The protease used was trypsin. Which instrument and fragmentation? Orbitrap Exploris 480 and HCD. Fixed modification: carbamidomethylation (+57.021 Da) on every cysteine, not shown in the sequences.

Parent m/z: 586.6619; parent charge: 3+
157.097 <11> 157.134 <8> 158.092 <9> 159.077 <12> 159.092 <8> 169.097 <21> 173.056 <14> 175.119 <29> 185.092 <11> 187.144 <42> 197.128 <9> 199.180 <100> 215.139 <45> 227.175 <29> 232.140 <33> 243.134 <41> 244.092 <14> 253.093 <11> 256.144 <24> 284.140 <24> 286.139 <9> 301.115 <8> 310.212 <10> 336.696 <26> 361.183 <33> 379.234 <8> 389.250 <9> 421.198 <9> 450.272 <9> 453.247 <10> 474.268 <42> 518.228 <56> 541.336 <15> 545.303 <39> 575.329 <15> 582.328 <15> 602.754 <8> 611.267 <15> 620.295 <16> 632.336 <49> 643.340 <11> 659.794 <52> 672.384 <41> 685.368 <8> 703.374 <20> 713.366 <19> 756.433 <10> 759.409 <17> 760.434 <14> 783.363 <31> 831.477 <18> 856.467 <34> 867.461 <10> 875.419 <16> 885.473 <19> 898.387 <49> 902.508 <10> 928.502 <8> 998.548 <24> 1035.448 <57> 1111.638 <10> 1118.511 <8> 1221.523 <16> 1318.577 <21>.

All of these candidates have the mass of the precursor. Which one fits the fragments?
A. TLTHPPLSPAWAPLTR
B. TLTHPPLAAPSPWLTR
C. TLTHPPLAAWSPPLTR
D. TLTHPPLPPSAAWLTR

B - TLTHPPLAAPSPWLTR. In terms of matched b and y ions, the counts are 8 for A, 15 for B, 11 for C and 9 for D.

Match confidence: 99%
Labelled peaks: 158.092 is y1-NH3, 159.092 is imm(W), 175.119 is y1, 187.144 is a2, 197.128 is b2-H2O, 215.139 is b2, 336.696 is y5++, 379.234 is PPLA internal, 389.250 is y3, 450.272 is PPLAA internal, 453.247 is b4, 575.329 is y4, 672.384 is y5, 685.368 is b13++, 759.409 is y6, 760.434 is b7, 831.477 is b8, 856.467 is y7, 902.508 is b9, 998.548 is y9, 1111.638 is y10
Probable second peptide in the scan: IEIGKENTIIIDGAGDASAIEGR [z=4] - 232.140 is y2, 243.134 is b2, 361.183 is y3, 474.268 is y4, 541.336 is b5, 545.303 is y5, 632.336 is y6, 703.374 is y7, 875.419 is y9, 885.473 is b8, 1118.511 is y12